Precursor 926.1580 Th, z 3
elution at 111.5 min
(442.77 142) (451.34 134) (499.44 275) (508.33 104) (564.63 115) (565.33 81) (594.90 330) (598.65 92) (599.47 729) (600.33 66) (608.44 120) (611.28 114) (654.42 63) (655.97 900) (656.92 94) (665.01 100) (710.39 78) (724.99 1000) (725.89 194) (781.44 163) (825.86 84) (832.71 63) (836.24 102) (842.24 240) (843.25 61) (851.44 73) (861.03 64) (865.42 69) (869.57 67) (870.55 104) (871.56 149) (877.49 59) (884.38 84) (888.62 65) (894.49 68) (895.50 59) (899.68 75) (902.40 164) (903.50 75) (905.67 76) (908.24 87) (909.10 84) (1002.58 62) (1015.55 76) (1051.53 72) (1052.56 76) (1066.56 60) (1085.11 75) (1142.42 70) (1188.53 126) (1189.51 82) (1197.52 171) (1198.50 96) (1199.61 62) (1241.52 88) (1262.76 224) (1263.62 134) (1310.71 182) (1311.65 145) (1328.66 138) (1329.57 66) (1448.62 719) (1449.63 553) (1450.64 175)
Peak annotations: 451.34 [y1], 1188.53 [y7], 594.90 [y7 2+], 1448.62 [y9], 724.99 [y9 2+], 781.44 [y10 2+], 654.42 [b3], 902.40 [b5], 1015.55 [b6], 508.33 [b6 2+], 608.44 [b8 2+], 1328.66 [b9], 665.01 [b9 2+], 884.38 [b5-H2O], 1197.52 [b8-H2O], 1310.71 [b9-H2O], 655.97 [b9-H2O 2+], 903.50 [b5 isotope], 1189.51 [y7 isotope], 1198.50 [b8-H2O isotope], 1311.65 [b9-H2O isotope], 1329.57 [b9 isotope], 1449.63 [y9 isotope]
Matches:
1) [TMTpro]-YADFTLLSIPYPGC[Carbamidomethyl]EFFK[TMTpro] (probable, 90%)
Formula: C121[13C]14H196N22[15N]4O34S | Monoisotopic mass: 2775.4479 Da | Precursor error: +1.5 ppm | Backbone bonds with an ion: 7 of 17 | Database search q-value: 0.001 | Taxon: Homo sapiens | Observed mass: 2775.452 Da

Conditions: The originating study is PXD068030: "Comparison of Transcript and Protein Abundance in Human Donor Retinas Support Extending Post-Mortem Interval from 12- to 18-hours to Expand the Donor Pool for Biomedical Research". The specimen is from Homo sapiens. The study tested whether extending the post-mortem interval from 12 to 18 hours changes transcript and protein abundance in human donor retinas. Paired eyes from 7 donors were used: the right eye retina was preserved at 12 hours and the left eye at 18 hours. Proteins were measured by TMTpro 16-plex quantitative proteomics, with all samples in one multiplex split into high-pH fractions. Experimental condition: material: retina (macular punch inferior to fovea); mixed in multiplex: post-mortem interval 12 h and 18 h, 7 donors; fraction: high pH fraction 34% acetonitrile. Proteins were subjected to digestion with trypsin. Spectra were recorded on Orbitrap Eclipse using CID fragmentation. Fragment m/z values are accurate only to about 0.5.